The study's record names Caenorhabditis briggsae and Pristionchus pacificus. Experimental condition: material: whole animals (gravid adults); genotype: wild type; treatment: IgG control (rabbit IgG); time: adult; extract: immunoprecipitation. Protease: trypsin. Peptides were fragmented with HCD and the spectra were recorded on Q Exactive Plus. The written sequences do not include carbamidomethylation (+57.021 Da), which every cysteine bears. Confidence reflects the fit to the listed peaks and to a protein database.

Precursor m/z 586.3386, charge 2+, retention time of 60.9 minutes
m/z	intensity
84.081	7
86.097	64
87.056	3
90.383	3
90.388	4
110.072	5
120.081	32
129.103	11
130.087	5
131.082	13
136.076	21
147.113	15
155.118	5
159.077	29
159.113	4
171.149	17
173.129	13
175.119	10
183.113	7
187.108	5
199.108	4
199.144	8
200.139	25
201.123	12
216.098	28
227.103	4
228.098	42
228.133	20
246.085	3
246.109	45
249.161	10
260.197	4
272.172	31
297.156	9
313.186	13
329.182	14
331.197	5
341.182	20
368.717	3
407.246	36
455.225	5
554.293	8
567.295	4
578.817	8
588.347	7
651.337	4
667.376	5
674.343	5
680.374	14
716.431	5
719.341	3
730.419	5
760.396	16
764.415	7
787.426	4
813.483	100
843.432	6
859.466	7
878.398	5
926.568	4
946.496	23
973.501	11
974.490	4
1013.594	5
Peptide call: SASLPSGNVVLK
Confidence: 99%
Other candidates: -
Modified residues: none; Intensity explained: 56%; Species: Pristionchus pacificus
Labelled peaks: 84.08 (Imm-K-NH3); 86.10 (Imm-L/I); 87.06 (Imm-N); 129.10 (y1-H2O); 130.09 (y1-NH3); 131.08 (a2); 147.11 (y1); 159.08 (b2); 171.15 (internal-VV-CO); 173.13 (internal-SL-CO); 183.11 (internal-SL-H2O); 199.14 (internal-VV); 201.12 (internal-SL); 228.10 (b3-H2O); 246.11 (b3); 260.20 (y2); 313.19 (internal-NVV); 341.18 (b4-H2O); 407.25 (y8++); 455.23 (internal-PSGNV); 554.29 (internal-PSGNVV); 716.43 (y7); 813.48 (y8); 926.57 (y9); 1013.59 (y10)